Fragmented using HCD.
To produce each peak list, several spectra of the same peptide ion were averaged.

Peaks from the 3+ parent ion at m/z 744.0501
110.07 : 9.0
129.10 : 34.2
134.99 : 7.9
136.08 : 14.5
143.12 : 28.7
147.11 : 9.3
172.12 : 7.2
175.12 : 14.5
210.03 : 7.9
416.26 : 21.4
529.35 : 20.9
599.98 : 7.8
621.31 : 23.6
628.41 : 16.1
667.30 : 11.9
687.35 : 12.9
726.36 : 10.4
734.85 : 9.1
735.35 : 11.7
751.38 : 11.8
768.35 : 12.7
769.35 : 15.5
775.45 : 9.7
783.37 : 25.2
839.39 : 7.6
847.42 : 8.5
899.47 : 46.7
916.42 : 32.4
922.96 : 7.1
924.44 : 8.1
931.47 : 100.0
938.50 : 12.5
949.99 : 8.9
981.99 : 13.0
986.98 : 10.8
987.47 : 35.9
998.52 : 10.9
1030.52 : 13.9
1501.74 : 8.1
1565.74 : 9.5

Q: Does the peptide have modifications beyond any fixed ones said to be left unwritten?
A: Yes, this peptide carries oxidation on M9 and oxidation on M15.

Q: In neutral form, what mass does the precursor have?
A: Applying (m/z − 1.00728) × 3 yields 2229.128 Da.

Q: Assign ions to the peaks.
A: 175.12 y1, 416.26 y4, 529.35 y5, 628.41 y6, 775.45 y7, 938.50 y8, 734.85 y13(2+), 1565.74 y14, 783.37 y14(2+), 847.42 y15(2+), 931.47 y17(2+), 981.99 y18(2+), 1030.52 y19(2+), 687.35 y19(3+), 1501.74 y14-64, 751.38 y14-64(2+), 899.47 y17-64(2+), 922.96 y17-17(2+), 949.99 y18-64(2+), 998.52 y19-64(2+), 143.12 a2, 136.08 imm(Y), 735.35 y13(2+)+i

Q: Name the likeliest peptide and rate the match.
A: VAPTPAKPM[Oxidation]GPNDYM[Oxidation]VIGLAR
Probability: 0.99